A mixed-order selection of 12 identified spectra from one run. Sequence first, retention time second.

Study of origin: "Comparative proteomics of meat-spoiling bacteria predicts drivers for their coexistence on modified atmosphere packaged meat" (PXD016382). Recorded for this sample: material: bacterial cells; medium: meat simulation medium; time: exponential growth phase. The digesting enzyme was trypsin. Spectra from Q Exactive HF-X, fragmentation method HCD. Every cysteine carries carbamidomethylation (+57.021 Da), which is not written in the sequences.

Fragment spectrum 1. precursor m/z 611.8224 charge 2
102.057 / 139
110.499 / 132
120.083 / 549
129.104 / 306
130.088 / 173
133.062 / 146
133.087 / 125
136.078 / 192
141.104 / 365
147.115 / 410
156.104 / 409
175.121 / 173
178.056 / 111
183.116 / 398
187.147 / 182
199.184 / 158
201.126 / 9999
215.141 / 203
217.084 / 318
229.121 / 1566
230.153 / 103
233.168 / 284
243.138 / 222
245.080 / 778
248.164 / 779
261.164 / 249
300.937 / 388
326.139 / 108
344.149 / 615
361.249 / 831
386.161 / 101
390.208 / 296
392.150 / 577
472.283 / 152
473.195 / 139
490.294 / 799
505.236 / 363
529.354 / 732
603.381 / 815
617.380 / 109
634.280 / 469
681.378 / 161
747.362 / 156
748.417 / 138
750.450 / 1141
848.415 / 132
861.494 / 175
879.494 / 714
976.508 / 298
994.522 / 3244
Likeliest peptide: DIDEFLELTK
ID confidence: 99%
Assigned peaks:
ion	m/z
E immonium	102.057
F immonium	120.083
y(1)-H2O	129.104
y(1)-NH3	130.088
y(1)	147.115
int(LT-CO)	187.147
a(2)	201.126
int(LT)	215.141
int(DE-CO)	217.084
b(2)	229.121
y(2)-H2O	230.153
int(FL-CO)	233.168
int(LE)	243.138
int(DE)	245.080
y(2)	248.164
int(FL)	261.164
b(3)-H2O	326.139
b(3)	344.149
y(3)	361.249
int(EFL)	390.208
int(DEF)	392.150
y(4)-H2O	472.283
b(4)	473.195
y(4)	490.294
int(IDEF)	505.236
y(5)	603.381
y(6)	750.450
y(7)	879.494
y(8)-H2O	976.508
y(8)	994.522
RT: 59.1 min

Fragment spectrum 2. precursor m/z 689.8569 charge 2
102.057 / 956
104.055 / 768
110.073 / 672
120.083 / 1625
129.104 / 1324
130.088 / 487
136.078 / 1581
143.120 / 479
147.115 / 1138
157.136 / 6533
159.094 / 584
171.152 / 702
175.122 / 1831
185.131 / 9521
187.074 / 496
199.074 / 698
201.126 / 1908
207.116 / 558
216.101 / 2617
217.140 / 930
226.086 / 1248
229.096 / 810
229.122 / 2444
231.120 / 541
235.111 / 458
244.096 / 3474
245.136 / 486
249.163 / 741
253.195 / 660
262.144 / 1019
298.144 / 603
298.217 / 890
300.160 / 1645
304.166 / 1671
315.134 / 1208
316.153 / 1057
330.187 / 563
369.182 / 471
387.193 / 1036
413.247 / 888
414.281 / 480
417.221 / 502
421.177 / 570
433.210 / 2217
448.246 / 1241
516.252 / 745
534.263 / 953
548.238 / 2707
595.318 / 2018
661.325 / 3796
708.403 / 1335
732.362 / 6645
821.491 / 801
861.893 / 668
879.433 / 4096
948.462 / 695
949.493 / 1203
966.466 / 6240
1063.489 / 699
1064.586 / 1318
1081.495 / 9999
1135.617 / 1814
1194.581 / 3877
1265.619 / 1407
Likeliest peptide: LAIDSFALDEER
ID confidence: 99%
Assigned peaks:
ion	m/z
E immonium	102.057
F immonium	120.083
a(2)	157.136
y(1)	175.122
b(2)	185.131
int(ID-CO)	201.126
int(SF-CO)	207.116
int(ID)	229.122
int(SF)	235.111
int(IDS-H2O)	298.144
b(3)	298.217
int(AID)	300.160
y(2)	304.166
int(IDS)	316.153
int(AIDS)	387.193
b(4)	413.247
int(DSFA)	421.177
y(3)	433.210
y(4)	548.238
y(5)	661.325
y(6)	732.362
y(7)	879.433
y(8)-H2O	948.462
y(8)	966.466
y(9)-H2O	1063.489
y(9)	1081.495
y(10)	1194.581
y(11)	1265.619
Further peaks fit a co-eluting peptide: NEADQLIFSVDK, charge 2, m/z 689.86; its peaks: y(1) 147.115, b(2) 244.096, y(2) 262.144, b(3) 315.134, y(4) 448.246, y(5) 595.318, y(6) 708.403, y(7) 821.491, y(10) 1135.617
RT: 52.9 min

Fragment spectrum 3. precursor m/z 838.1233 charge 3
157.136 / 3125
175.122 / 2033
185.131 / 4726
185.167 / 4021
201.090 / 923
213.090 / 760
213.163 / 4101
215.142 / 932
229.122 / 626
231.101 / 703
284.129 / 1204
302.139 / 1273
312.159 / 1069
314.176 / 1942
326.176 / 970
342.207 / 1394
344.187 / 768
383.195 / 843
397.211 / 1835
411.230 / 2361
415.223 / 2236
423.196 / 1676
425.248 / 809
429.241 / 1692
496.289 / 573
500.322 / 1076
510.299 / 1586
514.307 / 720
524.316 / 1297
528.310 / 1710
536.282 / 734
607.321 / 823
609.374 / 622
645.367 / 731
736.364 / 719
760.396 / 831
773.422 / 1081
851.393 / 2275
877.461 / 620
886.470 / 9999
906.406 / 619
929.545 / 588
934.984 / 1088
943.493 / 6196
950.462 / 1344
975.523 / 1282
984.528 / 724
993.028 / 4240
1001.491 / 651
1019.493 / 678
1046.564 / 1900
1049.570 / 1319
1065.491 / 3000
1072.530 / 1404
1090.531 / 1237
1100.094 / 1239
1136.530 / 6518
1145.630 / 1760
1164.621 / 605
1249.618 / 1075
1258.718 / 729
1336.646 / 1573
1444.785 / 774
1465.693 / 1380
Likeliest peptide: LAETLVNPETGEIVASKDEILDR
ID confidence: 99%
Assigned peaks:
ion	m/z
a(2)	157.136
y(1)	175.122
b(2)	185.131
int(LV-CO)	185.167
int(AE)	201.090
int(ET-H2O)	213.090
int(LV)	213.163
int(TL)	215.142
int(LD)	229.122
int(ET)	231.101
int(AET-H2O)	284.129
int(AET)	302.139
b(3)	314.176
int(ETL-H2O)	326.176
int(EIV)	342.207
int(ETL)	344.187
b(4)-H2O	397.211
b(4)	415.223
b(5)-H2O	510.299
b(5)	528.310
b(6)-H2O	609.374
y(5)	645.367
y(6)	760.396
y(14)^2+	773.422
y(16)-H2O^2+	877.461
y(16)^2+	886.470
y(17)-NH3^2+	934.984
y(17)^2+	943.493
y(8)	975.523
y(18)^2+	993.028
y(9)	1046.564
y(19)^2+	1049.570
y(20)^2+	1100.094
y(10)	1145.630
y(21)^2+	1164.621
y(11)	1258.718
y(13)	1444.785
RT: 52.6 min

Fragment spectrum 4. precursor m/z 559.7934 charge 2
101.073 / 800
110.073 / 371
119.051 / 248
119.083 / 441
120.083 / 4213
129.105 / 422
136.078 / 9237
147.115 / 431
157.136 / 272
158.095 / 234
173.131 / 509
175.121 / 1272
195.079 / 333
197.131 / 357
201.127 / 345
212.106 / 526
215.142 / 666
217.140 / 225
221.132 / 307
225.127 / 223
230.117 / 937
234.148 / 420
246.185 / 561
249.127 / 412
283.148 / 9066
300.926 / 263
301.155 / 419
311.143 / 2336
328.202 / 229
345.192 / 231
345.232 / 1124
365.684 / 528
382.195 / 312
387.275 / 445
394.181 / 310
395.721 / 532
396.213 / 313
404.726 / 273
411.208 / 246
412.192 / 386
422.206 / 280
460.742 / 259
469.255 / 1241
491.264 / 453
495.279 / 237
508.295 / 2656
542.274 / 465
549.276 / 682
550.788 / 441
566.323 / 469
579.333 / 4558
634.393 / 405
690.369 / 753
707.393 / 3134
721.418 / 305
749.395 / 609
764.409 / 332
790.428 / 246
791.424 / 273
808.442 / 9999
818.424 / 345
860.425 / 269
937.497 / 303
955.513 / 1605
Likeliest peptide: YFTQAYGLR
ID confidence: 99%
Assigned peaks:
ion	m/z
Q immonium	101.073
F immonium	120.083
Y immonium	136.078
y(1)-NH3	158.095
y(1)	175.121
int(TQ-H2O)	212.106
int(FT-CO)	221.132
int(TQ)	230.117
int(FT)	249.127
a(2)	283.148
int(TQA)	301.155
b(2)	311.143
y(3)-NH3	328.202
y(3)	345.232
b(3)-H2O	394.181
y(7)-H2O^2+	395.721
y(7)-NH3^2+	396.213
y(7)^2+	404.726
b(3)	412.192
y(8)-H2O^2+	469.255
y(4)-NH3	491.264
y(4)	508.295
precursor-H2O^2+	550.788
y(5)	579.333
y(6)-NH3	690.369
y(6)	707.393
y(7)-H2O	790.428
y(7)	808.442
y(8)-H2O	937.497
y(8)	955.513
RT: 43.5 min

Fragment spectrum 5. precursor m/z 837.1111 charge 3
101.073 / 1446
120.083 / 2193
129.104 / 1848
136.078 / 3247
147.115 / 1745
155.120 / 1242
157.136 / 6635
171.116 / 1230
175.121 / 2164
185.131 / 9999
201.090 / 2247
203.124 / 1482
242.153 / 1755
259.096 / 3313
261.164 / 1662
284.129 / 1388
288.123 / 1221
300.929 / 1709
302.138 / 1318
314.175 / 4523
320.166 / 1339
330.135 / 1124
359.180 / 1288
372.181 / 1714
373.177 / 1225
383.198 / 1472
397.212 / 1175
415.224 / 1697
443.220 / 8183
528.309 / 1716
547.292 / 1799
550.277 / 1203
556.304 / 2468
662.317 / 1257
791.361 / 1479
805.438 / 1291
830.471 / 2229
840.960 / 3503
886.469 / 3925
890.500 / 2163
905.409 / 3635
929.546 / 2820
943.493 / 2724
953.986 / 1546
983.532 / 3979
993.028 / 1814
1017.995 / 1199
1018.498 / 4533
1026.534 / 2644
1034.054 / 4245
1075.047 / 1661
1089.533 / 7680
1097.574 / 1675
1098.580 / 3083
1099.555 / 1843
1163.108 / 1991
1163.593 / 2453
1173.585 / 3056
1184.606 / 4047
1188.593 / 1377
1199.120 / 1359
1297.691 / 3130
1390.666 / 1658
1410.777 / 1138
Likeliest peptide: LAEETGEVAQAILSAGNSSGSVYKK
ID confidence: 99%
Assigned peaks:
ion	m/z
Q immonium	101.073
y(1)-H2O	129.104
Y immonium	136.078
y(1)	147.115
a(2)	157.136
b(2)	185.131
int(AE)	201.090
int(EE)	259.096
int(ETG)	288.123
b(3)	314.175
int(AEE)	330.135
a(4)	415.224
b(4)	443.220
y(16)^2+	805.438
y(17)^2+	840.960
y(18)^2+	890.500
y(20)^2+	983.532
y(10)	1026.534
y(21)^2+	1034.054
y(11)	1097.574
y(22)^2+	1098.580
y(23)^2+	1163.108
b(24)-NH3^2+	1173.585
y(12)	1184.606
y(13)	1297.691
y(14)	1410.777
Further peaks fit a co-eluting peptide: GLIDSVALNEDGSIDR, charge 2, m/z 837.44; its peaks: b(2) 171.116, y(1) 175.121, y(5) 547.292, y(6) 662.317, y(7) 791.361, y(8) 905.409, y(9) 1018.498, y(10) 1089.533, y(13) 1390.666
RT: 52.5 min

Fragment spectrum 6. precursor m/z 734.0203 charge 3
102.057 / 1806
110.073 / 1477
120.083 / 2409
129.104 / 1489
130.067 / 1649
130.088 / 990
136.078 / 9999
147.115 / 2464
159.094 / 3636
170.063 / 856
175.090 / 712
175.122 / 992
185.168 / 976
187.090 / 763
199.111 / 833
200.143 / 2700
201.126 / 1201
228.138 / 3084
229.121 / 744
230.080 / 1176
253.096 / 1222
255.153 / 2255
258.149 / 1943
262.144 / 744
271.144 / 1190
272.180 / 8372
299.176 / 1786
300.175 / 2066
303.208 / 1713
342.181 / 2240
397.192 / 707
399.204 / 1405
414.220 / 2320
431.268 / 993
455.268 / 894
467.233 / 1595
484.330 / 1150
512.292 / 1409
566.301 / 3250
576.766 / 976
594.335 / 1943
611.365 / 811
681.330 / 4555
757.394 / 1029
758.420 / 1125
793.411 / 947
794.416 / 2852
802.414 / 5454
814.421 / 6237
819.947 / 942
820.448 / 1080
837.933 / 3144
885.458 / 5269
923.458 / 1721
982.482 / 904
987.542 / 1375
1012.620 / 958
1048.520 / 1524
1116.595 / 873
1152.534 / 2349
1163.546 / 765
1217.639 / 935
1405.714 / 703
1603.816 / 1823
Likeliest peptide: HDTLVDLENDYAGYYQGVK
ID confidence: 99%
Assigned peaks:
ion	m/z
E immonium	102.057
H immonium	110.073
y(1)-H2O	129.104
y(1)-NH3	130.088
Y immonium	136.078
y(1)	147.115
int(DL-CO)	201.126
int(DL)	229.121
int(ND)	230.080
b(2)	253.096
y(3)	303.208
y(7)-NH3^2+	399.204
y(4)	431.268
b(4)	467.233
b(5)	566.301
b(10)^2+	576.766
y(5)	594.335
b(6)	681.330
y(6)	757.394
b(7)	794.416
y(7)	814.421
y(8)	885.458
b(8)	923.458
y(9)	1048.520
b(10)	1152.534
y(10)	1163.546
Further peaks fit a co-eluting peptide: WINIAPTSTTETQFVLHDK, charge 3, m/z 734.39; its peaks: y(2) 262.144, b(2) 300.175, b(3) 414.220, y(4) 512.292, y(5) 611.365, y(8) 987.542, y(10) 1217.639, y(12) 1405.714, y(14) 1603.816
RT: 53.0 min

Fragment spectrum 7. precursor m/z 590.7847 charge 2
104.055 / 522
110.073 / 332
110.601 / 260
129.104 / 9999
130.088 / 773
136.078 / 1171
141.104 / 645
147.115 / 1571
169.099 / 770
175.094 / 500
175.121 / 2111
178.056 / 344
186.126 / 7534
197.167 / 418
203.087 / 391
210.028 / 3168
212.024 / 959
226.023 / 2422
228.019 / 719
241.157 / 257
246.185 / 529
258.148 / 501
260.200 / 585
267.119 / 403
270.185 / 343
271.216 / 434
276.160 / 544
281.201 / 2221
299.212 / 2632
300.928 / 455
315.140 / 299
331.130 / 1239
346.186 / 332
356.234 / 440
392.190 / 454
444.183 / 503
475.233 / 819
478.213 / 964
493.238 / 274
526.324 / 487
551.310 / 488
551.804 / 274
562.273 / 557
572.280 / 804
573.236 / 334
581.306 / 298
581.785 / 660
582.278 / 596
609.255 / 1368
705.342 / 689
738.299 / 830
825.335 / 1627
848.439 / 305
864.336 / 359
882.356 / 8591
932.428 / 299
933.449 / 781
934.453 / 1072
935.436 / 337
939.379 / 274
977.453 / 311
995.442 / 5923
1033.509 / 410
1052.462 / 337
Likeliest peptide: GKIGSEMGMDR
ID confidence: 99%
Assigned peaks:
ion	m/z
M immonium	104.055
b(2)-NH3	169.099
y(1)	175.121
b(2)	186.126
int(IGS)	258.148
a(3)	271.216
b(3)-H2O	281.201
b(3)	299.212
b(4)	356.234
y(4)	478.213
y(10)^2+	562.273
y(5)	609.255
y(6)	738.299
y(7)	825.335
y(8)	882.356
y(9)	995.442
RT: 30.7 min

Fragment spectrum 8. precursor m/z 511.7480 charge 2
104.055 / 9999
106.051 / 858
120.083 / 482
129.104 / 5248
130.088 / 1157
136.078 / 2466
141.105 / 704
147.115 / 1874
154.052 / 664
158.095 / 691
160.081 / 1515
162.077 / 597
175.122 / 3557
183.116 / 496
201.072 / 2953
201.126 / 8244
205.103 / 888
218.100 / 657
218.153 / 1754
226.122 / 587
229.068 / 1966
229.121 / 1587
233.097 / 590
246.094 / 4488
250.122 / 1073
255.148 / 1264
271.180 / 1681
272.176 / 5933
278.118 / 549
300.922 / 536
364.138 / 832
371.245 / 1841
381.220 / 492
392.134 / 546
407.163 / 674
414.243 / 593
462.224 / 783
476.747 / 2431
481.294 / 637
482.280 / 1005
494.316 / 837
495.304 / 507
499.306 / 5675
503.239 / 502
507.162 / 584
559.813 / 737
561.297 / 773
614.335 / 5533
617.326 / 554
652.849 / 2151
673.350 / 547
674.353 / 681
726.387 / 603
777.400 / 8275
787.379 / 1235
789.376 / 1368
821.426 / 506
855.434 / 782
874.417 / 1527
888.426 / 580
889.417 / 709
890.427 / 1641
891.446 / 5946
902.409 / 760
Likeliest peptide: MNYDQVPR
ID confidence: 99%
Assigned peaks:
ion	m/z
M immonium	104.055
Y immonium	136.078
y(1)-NH3	158.095
y(1)	175.122
a(2)	218.100
b(2)-NH3	229.068
b(2)	246.094
int(NY-CO)	250.122
y(2)-NH3	255.148
y(2)	272.176
int(NY)	278.118
y(3)	371.245
b(3)-NH3	392.134
int(YDQ)	407.163
y(4)-H2O	481.294
y(4)-NH3	482.280
y(4)	499.306
precursor-NH3^2+	503.239
b(4)-NH3	507.162
y(5)	614.335
y(6)	777.400
y(7)-NH3	874.417
y(7)	891.446
RT: 34.7 min

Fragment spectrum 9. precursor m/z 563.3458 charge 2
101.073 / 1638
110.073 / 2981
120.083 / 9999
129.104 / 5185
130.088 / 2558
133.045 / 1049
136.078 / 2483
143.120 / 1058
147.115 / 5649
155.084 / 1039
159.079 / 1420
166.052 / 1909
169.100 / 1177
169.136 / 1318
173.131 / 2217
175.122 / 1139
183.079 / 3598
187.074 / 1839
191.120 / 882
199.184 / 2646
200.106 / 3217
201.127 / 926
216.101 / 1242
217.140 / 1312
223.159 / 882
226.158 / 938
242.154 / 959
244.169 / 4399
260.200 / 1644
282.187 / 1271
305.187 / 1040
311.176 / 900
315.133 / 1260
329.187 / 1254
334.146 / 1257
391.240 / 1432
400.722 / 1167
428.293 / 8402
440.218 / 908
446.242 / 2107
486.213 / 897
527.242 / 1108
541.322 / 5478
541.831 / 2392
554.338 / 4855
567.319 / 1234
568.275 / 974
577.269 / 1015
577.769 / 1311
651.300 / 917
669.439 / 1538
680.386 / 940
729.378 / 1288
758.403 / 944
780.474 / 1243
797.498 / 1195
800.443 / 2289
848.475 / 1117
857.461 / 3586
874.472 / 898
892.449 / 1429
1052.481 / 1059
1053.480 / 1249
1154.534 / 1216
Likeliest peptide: QSLQQIPAIK
ID confidence: 99%
Assigned peaks:
ion	m/z
a(1)	101.073
y(1)-H2O	129.104
y(1)-NH3	130.088
y(1)	147.115
b(2)	216.101
y(2)	260.200
int(IPA)	282.187
b(3)-H2O	311.176
b(3)	329.187
y(4)	428.293
b(4)-NH3	440.218
precursor-H2O^2+	554.338
b(5)-NH3	568.275
y(6)	669.439
b(6)-H2O	680.386
y(7)-NH3	780.474
y(7)	797.498
b(8)-H2O	848.475
Further peaks fit a co-eluting peptide: AQDAFTCYSNHFPK, charge 3, m/z 562.59; its peaks: b(2) 200.106, y(2) 244.169, b(3) 315.133, y(3) 391.240, y(6) 729.378, y(7) 892.449, y(8) 1052.481
RT: 42.3 min

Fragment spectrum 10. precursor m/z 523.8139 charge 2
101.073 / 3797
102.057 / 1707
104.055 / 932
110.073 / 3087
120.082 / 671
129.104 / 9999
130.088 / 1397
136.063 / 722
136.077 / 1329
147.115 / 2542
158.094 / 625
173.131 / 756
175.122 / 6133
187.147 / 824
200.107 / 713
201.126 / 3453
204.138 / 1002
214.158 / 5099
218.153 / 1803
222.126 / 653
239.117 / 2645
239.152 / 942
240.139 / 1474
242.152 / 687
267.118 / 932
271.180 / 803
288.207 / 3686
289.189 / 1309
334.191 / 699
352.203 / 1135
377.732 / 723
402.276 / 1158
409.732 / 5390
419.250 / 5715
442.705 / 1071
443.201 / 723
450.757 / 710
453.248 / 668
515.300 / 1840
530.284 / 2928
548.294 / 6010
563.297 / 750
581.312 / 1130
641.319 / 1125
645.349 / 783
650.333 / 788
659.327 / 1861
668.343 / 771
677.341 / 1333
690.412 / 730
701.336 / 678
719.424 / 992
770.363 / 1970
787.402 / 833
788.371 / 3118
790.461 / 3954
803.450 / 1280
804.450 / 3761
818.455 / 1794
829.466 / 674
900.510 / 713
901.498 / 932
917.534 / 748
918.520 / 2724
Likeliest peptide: KQASMVLAAK
ID confidence: 99%
Assigned peaks:
ion	m/z
Q immonium	101.073
M immonium	104.055
y(1)-H2O	129.104
y(1)-NH3	130.088
y(1)	147.115
y(2)-NH3	201.126
y(2)	218.153
b(2)-H2O	239.152
b(2)-NH3	240.139
y(3)-H2O	271.180
y(3)	289.189
y(4)	402.276
b(9)^2+	450.757
precursor-NH3^2+	515.300
b(6)	645.349
y(7)	719.424
y(8)	790.461
b(8)	829.466
b(9)	900.510
y(9)-NH3	901.498
y(9)	918.520
RT: 29.9 min

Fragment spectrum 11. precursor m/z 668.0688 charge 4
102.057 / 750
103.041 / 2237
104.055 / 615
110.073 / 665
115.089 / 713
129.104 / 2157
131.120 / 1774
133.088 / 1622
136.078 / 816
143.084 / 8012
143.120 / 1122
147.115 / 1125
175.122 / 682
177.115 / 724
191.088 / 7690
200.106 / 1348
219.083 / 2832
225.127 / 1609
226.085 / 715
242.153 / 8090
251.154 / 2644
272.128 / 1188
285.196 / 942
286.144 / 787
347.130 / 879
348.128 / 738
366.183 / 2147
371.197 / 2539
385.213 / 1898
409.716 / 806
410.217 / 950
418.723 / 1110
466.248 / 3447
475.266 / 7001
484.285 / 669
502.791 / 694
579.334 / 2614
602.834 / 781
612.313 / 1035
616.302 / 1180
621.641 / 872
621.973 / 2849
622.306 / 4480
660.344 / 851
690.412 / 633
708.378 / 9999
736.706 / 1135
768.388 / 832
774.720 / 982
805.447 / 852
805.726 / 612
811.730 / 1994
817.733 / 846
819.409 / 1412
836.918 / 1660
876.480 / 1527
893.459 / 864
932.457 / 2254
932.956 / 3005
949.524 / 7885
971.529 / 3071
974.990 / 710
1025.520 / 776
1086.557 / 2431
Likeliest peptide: SMENGTTYLHTDDAEKADTVTLEK
ID confidence: 99%
Assigned peaks:
ion	m/z
E immonium	102.057
M immonium	104.055
H immonium	110.073
y(1)-H2O	129.104
Y immonium	136.078
y(1)	147.115
a(2)	191.088
b(2)	219.083
b(3)	348.128
y(9)^2+	502.791
y(11)^2+	602.834
y(12)^2+	660.344
y(6)	690.412
y(20)^3+	736.706
y(14)^2+	768.388
y(21)^3+	774.720
y(7)	805.447
y(22)^3+	817.733
y(15)^2+	836.918
y(8)	876.480
y(16)^2+	893.459
y(17)^2+	974.990
y(18)^2+	1025.520
RT: 40.6 min

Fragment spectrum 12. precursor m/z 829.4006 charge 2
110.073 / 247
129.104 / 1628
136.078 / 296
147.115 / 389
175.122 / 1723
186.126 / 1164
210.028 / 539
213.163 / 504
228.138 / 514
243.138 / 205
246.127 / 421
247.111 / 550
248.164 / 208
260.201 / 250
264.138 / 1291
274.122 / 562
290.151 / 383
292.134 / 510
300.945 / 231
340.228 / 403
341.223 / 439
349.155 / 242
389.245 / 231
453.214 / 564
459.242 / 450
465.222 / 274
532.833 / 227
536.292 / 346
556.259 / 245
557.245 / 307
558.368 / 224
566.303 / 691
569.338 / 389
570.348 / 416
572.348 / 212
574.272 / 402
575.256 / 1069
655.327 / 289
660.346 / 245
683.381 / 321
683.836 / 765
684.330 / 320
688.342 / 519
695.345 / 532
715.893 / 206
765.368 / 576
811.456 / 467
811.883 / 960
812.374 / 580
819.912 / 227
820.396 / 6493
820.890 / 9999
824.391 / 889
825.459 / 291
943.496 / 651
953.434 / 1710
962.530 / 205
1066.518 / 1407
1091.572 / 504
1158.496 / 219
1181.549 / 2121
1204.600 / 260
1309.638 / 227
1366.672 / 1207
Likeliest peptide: QYGKDIEEELYDR
ID confidence: 99%
Assigned peaks:
ion	m/z
Y immonium	136.078
y(1)	175.122
int(GK)	186.126
int(IE)	243.138
a(2)	264.138
b(2)-H2O	274.122
y(2)	290.151
b(2)	292.134
b(3)	349.155
y(3)	453.214
b(4)-H2O	459.242
y(4)	566.303
b(5)-H2O	574.272
b(5)-NH3	575.256
y(10)^2+	655.327
y(11)^2+	683.836
b(6)-NH3	688.342
y(5)	695.345
y(12)^2+	765.368
precursor-H2O^2+	820.396
precursor-NH3^2+	820.890
y(6)	824.391
y(7)	953.434
y(8)	1066.518
y(9)	1181.549
y(10)	1309.638
y(11)	1366.672
RT: 43.5 min